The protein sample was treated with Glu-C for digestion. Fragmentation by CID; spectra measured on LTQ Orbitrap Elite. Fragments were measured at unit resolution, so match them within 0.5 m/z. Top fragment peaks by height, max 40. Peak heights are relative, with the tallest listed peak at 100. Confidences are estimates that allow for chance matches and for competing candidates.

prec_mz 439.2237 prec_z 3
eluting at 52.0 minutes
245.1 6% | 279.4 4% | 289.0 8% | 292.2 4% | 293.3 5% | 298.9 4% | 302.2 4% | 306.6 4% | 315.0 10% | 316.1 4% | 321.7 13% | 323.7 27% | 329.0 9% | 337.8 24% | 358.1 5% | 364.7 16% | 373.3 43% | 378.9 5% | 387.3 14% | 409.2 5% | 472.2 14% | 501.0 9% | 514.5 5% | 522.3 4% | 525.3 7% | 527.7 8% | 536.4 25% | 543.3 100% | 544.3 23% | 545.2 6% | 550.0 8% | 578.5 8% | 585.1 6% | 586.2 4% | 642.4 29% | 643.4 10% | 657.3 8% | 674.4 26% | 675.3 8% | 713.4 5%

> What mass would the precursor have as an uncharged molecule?
Applying (m/z − 1.00728) × 3 yields 1314.649 Da.

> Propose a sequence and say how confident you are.
1. C[Carbamidomethyl]GAKWAVARAPE - 99%

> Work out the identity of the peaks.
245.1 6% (y2) | 279.4 4% (?) | 289.0 8% (b3) | 292.2 4% (?) | 293.3 5% (?) | 298.9 4% (?) | 302.2 4% (b5++) | 306.6 4% (?) | 315.0 10% (?) | 316.1 4% (?) | 321.7 13% (y6++) | 323.7 27% (?) | 329.0 9% (?) | 337.8 24% (b6++) | 358.1 5% (?) | 364.7 16% (?) | 373.3 43% (?) | 378.9 5% (?) | 387.3 14% (b7++) | 409.2 5% (?) | 472.2 14% (y4) | 501.0 9% (b9++) | 514.5 5% (?) | 522.3 4% (?) | 525.3 7% (y5-H2O) | 527.7 8% (b10-NH3++ or b10-H2O++) | 536.4 25% (b10++) | 543.3 100% (y5) | 544.3 23% (y5 13C) | 545.2 6% (?) | 550.0 8% (y10++) | 578.5 8% (y11++) | 585.1 6% (?) | 586.2 4% (?) | 642.4 29% (y6) | 643.4 10% (y6 13C) | 657.3 8% (b6-NH3) | 674.4 26% (b6) | 675.3 8% (b6 13C) | 713.4 5% (y7)

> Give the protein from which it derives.
Probable ATP-citrate synthase subunit 2 (SPAC22A12.16, O13907), residues 263 to 274.

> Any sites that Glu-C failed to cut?
Count: 0.

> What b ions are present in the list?
b3, b5, b6, b7, b9 and b10.